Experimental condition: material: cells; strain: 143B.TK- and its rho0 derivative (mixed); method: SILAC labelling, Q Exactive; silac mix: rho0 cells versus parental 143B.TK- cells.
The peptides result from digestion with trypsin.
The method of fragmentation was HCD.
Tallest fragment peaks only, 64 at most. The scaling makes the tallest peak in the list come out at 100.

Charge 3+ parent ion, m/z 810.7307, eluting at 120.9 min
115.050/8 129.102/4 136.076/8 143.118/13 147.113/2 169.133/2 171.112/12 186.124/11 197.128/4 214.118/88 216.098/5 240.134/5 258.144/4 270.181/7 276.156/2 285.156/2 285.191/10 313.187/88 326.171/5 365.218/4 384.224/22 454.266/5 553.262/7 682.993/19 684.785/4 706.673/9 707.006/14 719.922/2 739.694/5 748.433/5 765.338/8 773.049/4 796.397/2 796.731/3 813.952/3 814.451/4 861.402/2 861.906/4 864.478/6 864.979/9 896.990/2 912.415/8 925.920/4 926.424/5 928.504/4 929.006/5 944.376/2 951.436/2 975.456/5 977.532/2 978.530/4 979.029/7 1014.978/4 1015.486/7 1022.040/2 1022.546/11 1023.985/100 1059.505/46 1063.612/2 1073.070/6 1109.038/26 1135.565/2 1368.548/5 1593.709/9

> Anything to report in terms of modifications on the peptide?
Yes, the following: carbamylation on the N-terminus.

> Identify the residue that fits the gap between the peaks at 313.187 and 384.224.
The spacing of 71.037 matches alanine (A), whose residue mass is 71.037.

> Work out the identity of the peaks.
b1 115.050
y1-H2O 129.102
imm(Y) 136.076
int. VA-CO 143.118
y1 147.113
int. PV-CO 169.133
int. VA 171.112
a2 186.124
int. PV 197.128
b2 214.118
y2-H2O 258.144
int. VVA 270.181
y2 276.156
a3 285.191
b3 313.187
int. PVE 326.171
b4 384.224
int. PVEK 454.266
y4 553.262
y11++ 684.785
y18+++ 706.673
y18+++ M+1 707.006
y19+++ 739.694
y6 765.338
y14++ 861.402
y14++ M+1 861.906
y7 912.415
y15++ 925.920
y15++ M+1 926.424
y16++ 975.456
y17-H2O++ 1014.978
y17-H2O++ M+1 1015.486
y17++ 1023.985
y18++ 1059.505
y19++ 1109.038
y11 1368.548
y13 1593.709

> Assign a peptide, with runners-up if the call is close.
{"[Carbamyl]-AVVAPVEKPKPEDDFPDNYEK": "firm, 99%"}